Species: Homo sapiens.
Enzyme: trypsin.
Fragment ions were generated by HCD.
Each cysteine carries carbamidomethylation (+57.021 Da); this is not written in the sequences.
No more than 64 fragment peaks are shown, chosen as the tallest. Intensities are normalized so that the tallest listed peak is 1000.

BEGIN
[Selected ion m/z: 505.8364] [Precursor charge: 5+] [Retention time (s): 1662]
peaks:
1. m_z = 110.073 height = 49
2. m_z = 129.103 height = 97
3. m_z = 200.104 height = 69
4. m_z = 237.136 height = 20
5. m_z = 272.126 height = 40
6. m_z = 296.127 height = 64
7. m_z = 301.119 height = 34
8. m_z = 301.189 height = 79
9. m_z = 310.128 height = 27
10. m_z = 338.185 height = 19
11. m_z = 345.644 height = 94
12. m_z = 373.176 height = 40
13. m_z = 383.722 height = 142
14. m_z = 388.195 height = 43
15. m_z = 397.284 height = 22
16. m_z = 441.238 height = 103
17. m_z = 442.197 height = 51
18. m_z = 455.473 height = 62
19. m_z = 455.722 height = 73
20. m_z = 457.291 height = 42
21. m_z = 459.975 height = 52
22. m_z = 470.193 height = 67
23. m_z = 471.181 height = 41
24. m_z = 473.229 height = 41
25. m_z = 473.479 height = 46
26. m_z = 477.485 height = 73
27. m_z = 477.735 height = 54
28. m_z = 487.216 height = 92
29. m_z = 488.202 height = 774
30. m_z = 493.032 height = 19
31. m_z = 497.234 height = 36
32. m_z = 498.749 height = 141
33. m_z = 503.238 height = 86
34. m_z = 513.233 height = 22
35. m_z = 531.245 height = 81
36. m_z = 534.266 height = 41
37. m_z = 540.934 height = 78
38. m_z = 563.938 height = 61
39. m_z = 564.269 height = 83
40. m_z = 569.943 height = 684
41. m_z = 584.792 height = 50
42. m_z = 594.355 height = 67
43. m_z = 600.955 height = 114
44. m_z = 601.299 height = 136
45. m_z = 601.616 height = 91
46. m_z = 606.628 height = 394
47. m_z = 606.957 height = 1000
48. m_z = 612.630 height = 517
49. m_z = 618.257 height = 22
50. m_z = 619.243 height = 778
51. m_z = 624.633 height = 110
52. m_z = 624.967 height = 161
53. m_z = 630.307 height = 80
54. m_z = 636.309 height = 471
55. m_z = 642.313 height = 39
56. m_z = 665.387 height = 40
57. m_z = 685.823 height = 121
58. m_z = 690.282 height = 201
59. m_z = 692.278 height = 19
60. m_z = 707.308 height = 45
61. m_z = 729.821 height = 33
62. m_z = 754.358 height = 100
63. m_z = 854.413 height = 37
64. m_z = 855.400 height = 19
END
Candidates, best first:
#1 KEN(deam)DMAQSLHSDTADDTAHRPGK (high)
Precursor mass error: +8.2 ppm
From protein: NUAK family SNF1-like kinase 2 (NUAK2, Q9H093)
Taxon: Homo sapiens
Observed mass: 2524.146 Da
Order taken from the database: K1-N3, P21-K23
Fragment matches:
110.07 → imm H
129.10 → y1-H2O
200.10 → internal-AQ
301.12 → b5-H2O^2
301.19 → y3
310.13 → b5^2
338.19 → internal-SLH
345.64 → b6^2
373.18 → b3
383.72 → y7^2
441.24 → y8^2
457.29 → y4
470.19 → b4-H2O
471.18 → b4-NH3
488.20 → b4
498.75 → y9^2
503.24 → y14^3
534.27 → y10^2
540.93 → y15^3
569.94 → y16^3
584.79 → y11^2
594.36 → y5
612.63 → y17^3
619.24 → b5
636.31 → y18^3
642.31 → y12^2
665.39 → y6
685.82 → y13^2
690.28 → b6
729.82 → b13^2
754.36 → y14^2
854.41 → y16^2